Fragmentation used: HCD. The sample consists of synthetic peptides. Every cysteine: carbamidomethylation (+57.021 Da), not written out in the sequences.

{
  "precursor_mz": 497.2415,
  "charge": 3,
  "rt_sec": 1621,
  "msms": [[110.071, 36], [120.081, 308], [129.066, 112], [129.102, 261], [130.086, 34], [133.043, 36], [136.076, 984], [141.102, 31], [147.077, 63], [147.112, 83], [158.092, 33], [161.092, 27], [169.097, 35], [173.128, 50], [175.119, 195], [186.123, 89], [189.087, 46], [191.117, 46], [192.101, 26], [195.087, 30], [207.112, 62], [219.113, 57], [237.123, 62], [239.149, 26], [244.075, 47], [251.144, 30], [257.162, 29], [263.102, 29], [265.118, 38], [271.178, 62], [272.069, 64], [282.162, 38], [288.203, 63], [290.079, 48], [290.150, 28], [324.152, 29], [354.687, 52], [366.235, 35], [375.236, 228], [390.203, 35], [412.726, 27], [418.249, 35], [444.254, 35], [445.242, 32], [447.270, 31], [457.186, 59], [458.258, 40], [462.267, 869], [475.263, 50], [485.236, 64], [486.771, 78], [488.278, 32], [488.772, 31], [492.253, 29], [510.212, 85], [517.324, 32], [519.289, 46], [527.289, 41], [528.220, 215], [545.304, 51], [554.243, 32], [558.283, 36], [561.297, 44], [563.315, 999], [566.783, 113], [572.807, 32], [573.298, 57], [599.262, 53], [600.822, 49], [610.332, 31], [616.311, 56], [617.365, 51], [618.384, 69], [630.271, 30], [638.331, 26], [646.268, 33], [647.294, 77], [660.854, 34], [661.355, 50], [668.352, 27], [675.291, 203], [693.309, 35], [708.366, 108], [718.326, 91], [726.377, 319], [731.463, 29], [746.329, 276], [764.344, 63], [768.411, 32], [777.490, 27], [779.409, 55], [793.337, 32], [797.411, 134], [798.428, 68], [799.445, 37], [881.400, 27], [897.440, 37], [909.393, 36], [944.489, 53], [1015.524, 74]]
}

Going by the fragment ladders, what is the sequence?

Neutral mass 1488.703 Da (precursor m/z 497.2415, 3+).

Here is the y series, read from the C-terminus and starting from water plus a proton (19.018):
y1 175.119: +156.101 = R
y2 288.203: +113.084 = L/I
y3 375.236: +87.033 = S
y4 462.267: +87.031 = S
y5 563.315: +101.048 = T
y6 726.377: +163.062 = Y
y7 797.411: +71.034 = A
y8 944.489: +147.078 = F
y9 1015.524: +71.035 = A
From: last y ion; to: whole peptide (MH+); difference: 474.19 = a stretch that the mass alone does not identify

b series read N-terminus first; origin at a proton (1.007):
b2 290.079: +289.072 = tentatively C(+57.02) + E, order unknown
b(n) 693.309: +403.230 = a stretch that the mass alone does not identify
b(n) 764.344: +71.035 = A

Between the cleavages of b 290.079 and y 1015.524, by the precursor mass: 185.11 = tentatively G + K, order unknown

Together the steps give [289.072][185.11]AFAYTSSLR, with each open stretch written as its mass. L stands for leucine or isoleucine, which have the same mass.

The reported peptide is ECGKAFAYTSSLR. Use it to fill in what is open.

Gap 289.072 -> EC(cam) (289.073)
Gap 185.11 -> GK (185.116)
Calculated mass 1488.703 Da; observed 1488.703 Da.

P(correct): 99%
Peak identities:
120.081 → imm(F)
133.043 → imm(C(cam))
136.076 → imm(Y)
158.092 → y1-NH3
161.092 → internal-TS-CO
175.119 → y1
186.123 → internal-GK
189.087 → internal-TS
191.117 → internal-AF-CO
219.113 → internal-AF
237.123 → internal-YT-CO
257.162 → internal-GKA
265.118 → internal-YT
271.178 → y2-NH3
272.069 → b2-H2O
282.162 → y5++
288.203 → y2
290.079 → b2
290.150 → internal-AFA
354.687 → y6-H2O++
375.236 → y3
390.203 → y7-H2O++
444.254 → y4-H2O
445.242 → y4-NH3
457.186 → b4-H2O
462.267 → y4
528.220 → b5-H2O
545.304 → y5-H2O
563.315 → y5
600.822 → y11++
675.291 → b6-H2O
693.309 → b6
708.366 → y6-H2O
726.377 → y6
746.329 → b7-H2O
764.344 → b7
779.409 → y7-H2O
797.411 → y7
909.393 → b8-H2O
944.489 → y8
1015.524 → y9